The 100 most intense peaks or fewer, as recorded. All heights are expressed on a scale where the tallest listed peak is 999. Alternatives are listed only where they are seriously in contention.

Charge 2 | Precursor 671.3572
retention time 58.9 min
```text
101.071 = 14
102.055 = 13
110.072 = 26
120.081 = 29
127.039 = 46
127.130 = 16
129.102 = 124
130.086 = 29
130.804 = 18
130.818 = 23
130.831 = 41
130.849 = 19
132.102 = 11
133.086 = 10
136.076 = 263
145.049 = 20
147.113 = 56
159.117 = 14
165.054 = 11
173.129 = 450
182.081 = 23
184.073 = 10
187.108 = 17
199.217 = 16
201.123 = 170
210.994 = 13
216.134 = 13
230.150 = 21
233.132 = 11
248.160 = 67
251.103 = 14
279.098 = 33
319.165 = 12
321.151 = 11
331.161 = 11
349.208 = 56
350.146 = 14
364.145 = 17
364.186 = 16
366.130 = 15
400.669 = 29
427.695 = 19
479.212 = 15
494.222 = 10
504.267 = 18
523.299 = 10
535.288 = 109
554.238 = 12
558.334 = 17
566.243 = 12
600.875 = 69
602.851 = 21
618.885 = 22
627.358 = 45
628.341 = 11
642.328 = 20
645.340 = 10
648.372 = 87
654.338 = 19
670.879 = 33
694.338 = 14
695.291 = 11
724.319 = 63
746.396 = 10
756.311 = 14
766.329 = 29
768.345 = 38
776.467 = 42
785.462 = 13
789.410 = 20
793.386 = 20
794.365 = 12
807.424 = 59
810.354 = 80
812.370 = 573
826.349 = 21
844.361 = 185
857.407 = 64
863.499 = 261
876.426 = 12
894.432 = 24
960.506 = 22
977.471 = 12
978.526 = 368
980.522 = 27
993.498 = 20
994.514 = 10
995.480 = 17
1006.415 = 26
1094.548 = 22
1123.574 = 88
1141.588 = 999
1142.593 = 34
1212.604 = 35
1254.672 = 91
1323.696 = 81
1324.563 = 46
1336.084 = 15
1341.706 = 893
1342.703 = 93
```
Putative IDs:
#1 SLYDSKIWTTK: 99%
Modified residues: none
Formula: C62H96N14O19
Calculated monoisotopic mass: 1340.6976 Da
Error: +1.7 ppm
Share of listed intensity explained: 67%
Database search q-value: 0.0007
Protein: Protection of telomeres protein 1 (POT1, Q9NUX5)
Location: 417-427
Fragment ions:
y1-18	129.102
y1-17	130.086
imm. Y	136.076
y1	147.113
a2	173.129
b2	201.123
int(SK)	216.134
y2-18	230.150
y2	248.160
int(YD-28)	251.103
int(YD)	279.098
int(DSK)	331.161
y3	349.208
b3	364.186
int(YDS)	366.130
b4	479.212
int(YDSK)	494.222
y4	535.288
b5	566.243
y5	648.372
b6	694.338
y6	776.467
b7-18	789.410
b7	807.424
y7	863.499
y8-18	960.506
y8	978.526
b8	993.498
b9	1094.548
y9-18	1123.574
y9	1141.588
y9 isotope	1142.593
y10	1254.672
precursor	1341.706
precursor isotope	1342.703

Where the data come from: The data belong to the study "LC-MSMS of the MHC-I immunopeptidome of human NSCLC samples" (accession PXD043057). Taxon: Homo sapiens. Proteogenomic study of the MHC class I immunopeptidome of primary non-small cell lung cancer tumors, using sample-specific RNA-seq databases to identify MHC I-associated peptides and classify them as mutated or unmutated tumor antigens. All runs are tumor samples from individual patients, some injected twice, with no treatment or control groups. Recorded for this sample: material: lung tumor tissue; clinical group: non-small cell lung carcinoma; extract: MHC class I immunoprecipitation (W6/32), eluted peptides. No protease step here; the peptides were measured undigested. These spectra were measured on orbitrap.